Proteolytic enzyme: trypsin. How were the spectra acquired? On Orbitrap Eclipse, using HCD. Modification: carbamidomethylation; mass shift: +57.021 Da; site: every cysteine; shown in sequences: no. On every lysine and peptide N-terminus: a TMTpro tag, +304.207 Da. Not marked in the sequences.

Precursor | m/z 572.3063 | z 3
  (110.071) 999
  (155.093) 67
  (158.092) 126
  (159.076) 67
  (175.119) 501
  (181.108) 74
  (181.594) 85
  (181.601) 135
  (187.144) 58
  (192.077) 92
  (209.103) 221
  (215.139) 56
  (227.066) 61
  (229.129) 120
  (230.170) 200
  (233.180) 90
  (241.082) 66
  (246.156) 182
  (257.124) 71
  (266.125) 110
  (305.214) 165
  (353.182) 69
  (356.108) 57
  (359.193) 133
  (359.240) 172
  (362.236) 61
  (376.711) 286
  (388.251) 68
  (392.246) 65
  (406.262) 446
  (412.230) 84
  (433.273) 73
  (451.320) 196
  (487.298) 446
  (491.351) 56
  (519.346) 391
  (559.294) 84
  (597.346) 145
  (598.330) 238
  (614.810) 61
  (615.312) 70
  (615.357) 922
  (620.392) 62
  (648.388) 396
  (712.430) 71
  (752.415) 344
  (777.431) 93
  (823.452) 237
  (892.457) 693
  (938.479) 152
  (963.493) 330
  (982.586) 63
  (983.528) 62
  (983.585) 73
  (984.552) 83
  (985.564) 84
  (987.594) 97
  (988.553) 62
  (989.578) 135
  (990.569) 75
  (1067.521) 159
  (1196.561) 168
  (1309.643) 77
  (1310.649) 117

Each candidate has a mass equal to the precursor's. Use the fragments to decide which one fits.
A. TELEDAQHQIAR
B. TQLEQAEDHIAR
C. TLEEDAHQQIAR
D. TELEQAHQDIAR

TLEEDAHQQIAR, choice C. Matched b and y fragment ions: 17 for A, 5 for B, 20 for C and 9 for D.

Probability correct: 99%
Peaks accounted for:
imm H	110.071
y5	615.357
b5	892.457
y1	175.119
y4	487.298
b1	406.262
b3	648.388
b2	519.346
y6	752.415
b6	963.493
y6^2	376.711
y5-NH3	598.330
y7	823.452
int AH	209.103
y2	246.156
y3	359.240
y10	1196.561
cleaved tag	305.214
y9	1067.521
y8	938.479
y1-NH3	158.092
y2-NH3	229.129
y11 isotope	1310.649
int HQ	266.125
b4	777.431
y7^2	412.230
y11	1309.643
int AH-CO	181.108
int QQ	257.124
b8^2 isotope	615.312
a3	620.392
b8^2	614.810
a2	491.351